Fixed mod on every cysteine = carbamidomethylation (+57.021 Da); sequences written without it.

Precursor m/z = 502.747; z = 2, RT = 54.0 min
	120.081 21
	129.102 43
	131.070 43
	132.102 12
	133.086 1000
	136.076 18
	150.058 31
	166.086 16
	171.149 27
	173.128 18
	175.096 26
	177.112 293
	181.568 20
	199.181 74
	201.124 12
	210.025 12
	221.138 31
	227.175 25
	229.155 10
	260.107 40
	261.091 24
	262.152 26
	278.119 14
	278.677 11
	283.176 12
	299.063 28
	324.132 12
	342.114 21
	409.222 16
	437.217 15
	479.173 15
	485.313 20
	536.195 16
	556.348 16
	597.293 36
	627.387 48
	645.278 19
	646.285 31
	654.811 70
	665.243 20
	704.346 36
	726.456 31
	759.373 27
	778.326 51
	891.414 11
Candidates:
#1 LLLEGHCY [90%]
Mods: only the fixed ones
Chemical formula: C45H69N11O13S
Calculated monoisotopic mass: 1003.4797 Da
Fragment assignments: immonium Y (136.076), a2 (199.181), b2 (227.175), y2 (342.114), y3 (479.173), y4 (536.195), y5 (665.243), y6 (778.326), y7 (891.414)

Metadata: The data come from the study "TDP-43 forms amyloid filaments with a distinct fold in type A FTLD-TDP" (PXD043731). The biological source of the sample is Homo sapiens. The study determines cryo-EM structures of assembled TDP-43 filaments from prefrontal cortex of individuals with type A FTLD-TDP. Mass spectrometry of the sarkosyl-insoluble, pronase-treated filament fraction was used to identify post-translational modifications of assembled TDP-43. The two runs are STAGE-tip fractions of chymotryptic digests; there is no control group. Protein digestion was performed with chymotrypsin. Instrument: Orbitrap Eclipse (fragmentation by HCD).